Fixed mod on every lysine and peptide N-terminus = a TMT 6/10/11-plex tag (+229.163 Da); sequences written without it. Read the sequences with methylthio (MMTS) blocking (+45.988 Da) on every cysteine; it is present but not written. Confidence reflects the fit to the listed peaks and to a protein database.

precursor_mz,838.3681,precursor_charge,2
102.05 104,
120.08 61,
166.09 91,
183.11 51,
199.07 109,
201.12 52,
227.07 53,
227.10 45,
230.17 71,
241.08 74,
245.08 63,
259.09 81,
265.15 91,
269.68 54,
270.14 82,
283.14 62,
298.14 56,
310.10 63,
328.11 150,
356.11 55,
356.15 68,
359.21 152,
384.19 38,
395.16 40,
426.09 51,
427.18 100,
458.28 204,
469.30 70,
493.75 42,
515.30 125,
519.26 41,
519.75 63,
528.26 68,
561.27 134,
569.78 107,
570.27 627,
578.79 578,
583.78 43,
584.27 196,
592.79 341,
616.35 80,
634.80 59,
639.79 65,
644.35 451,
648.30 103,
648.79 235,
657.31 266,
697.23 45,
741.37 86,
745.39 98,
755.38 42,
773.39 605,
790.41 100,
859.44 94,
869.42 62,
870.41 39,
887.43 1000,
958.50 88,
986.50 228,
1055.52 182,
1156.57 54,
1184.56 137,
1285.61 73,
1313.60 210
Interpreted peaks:
y(1): 166.09
y(2): 265.15
b(1): 359.21
b(2): 458.28
b(3): 515.30
b(4): 644.35
b(5): 773.39
b(6): 887.43
b(7): 986.50
b(5)-18: 755.38
b(6)-18: 869.42
b(6)-17: 870.41
b(8)-98: 1055.52
b(9)-98: 1184.56
b(10)-98: 1313.60
a(4): 616.35
a(5): 745.39
a(6): 859.44
a(7): 958.50
internal EE-18: 241.08
internal EE: 259.09
internal S[+79.9663]EE: 426.09
Imm-E: 102.05
Imm-F: 120.08
cleaved tag: 230.17
Leading candidate: EVGEENVS[+79.9663]EEVF, secure, 99%
Modifications: phosphorylation on S8
Elemental formula: C66[13C]4H108N14[15N]O30P
Calculated mass: 1674.7229 Da
Precursor mass error: -0.7 ppm
Bonds covered: 9 of 11
Source protein: Histidine-rich calcium-binding protein (Hrc, Q9WVE4)
Residues: 97-108
Observed mass: 1674.722 Da
Residues whose order the peaks leave open: S8-E10

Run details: The sample was sourced from Mus musculus. The sample: strain: C57BL/6J; material: quadriceps muscle; extract: TiO2 phosphopeptide enrichment (acetyl-lysine flow-through); sex: female; mixed groups: young, aged, aged + Corylin, pooled reference. The proteins underwent trypsin digestion. The instrument used was Orbitrap Fusion Lumos.